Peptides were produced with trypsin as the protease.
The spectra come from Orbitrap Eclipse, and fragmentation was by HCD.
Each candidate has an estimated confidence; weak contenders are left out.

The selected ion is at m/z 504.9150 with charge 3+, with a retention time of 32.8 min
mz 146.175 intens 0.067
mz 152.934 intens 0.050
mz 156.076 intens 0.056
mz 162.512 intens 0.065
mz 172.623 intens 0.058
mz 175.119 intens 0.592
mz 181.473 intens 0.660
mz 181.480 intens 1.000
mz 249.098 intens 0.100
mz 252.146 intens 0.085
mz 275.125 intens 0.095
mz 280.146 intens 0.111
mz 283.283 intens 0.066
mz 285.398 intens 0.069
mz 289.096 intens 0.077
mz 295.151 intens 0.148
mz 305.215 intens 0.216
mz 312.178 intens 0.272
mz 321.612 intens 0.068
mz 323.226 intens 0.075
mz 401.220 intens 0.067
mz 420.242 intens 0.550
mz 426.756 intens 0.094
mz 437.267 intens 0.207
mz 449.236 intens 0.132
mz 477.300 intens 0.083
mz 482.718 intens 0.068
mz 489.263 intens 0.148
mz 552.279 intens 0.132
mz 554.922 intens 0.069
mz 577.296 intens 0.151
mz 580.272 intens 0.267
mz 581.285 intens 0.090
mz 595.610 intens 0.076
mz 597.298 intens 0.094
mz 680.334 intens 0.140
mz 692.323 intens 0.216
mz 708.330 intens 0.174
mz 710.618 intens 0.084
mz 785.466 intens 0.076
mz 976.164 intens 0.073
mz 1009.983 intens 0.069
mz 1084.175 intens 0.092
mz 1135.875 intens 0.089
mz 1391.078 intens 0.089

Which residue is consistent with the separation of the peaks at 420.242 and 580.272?
The residue matching the gap of 160.030 is cysteine (C) with carbamidomethylation, residue mass 160.031.

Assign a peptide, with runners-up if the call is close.
  [TMTpro]-DC[Carbamidomethyl]QIDQHHR: 0.99

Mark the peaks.
175.119 (y1) | 420.242 (b1) | 312.178 (y2) | 580.272 (b2) | 692.323 (y5) | 305.215 (cleaved tag) | 708.330 (b3) | 577.296 (y4) | 295.151 (y2-NH3) | 680.334 (a3) | 552.279 (a2) | 449.236 (y3)

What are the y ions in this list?
y1, y2, y3, y4 and y5.

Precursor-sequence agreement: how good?
+0.5 ppm, based on a calculated m/z of 504.9147.

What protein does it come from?
Nuclear receptor subfamily 2 group F member 6 (NR2F6, P10588, Homo sapiens), residues 97 to 105 (not unique: other genes encoding it, 1).